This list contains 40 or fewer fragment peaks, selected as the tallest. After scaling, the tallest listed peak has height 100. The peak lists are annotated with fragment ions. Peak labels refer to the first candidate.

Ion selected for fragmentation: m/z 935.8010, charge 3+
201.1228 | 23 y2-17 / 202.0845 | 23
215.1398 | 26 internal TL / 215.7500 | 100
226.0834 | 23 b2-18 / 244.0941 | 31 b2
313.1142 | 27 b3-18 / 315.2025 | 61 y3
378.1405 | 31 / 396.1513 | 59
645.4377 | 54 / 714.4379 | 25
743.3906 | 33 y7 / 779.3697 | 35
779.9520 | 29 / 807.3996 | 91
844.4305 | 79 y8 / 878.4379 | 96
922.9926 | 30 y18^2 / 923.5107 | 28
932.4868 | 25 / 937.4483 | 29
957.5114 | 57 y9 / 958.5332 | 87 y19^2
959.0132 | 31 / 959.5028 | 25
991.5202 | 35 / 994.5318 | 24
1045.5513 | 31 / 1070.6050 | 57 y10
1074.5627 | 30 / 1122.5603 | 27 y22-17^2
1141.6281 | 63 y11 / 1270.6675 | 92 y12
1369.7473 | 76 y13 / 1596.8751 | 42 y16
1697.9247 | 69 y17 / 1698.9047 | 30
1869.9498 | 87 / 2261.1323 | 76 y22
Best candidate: ENSTLNC[Carbamidomethyl]AAFTGGIVEAILTHSGFPAK - 99%
Mods: carbamidomethylation on C7
Precursor error: +0.3 ppm
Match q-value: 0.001
Protein: Trafficking protein particle complex subunit 5 (trappc5, Q6DGL5)
Protein's organism: Danio rerio
Precursor neutral mass: 2804.381 Da
Residues the ladder does not order: E1-N2, S3-L5, N6-A8, G12-I14, H21-F24, P25-K27

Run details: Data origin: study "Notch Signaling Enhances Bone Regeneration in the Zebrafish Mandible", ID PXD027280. The sample was obtained from Danio rerio. Recorded for this sample: material: regenerating mandible tissue. Digestion: trypsin. Run on Q Exactive HF. Processing: isotope clusters collapsed and converted to charge 1; other peaks left as measured.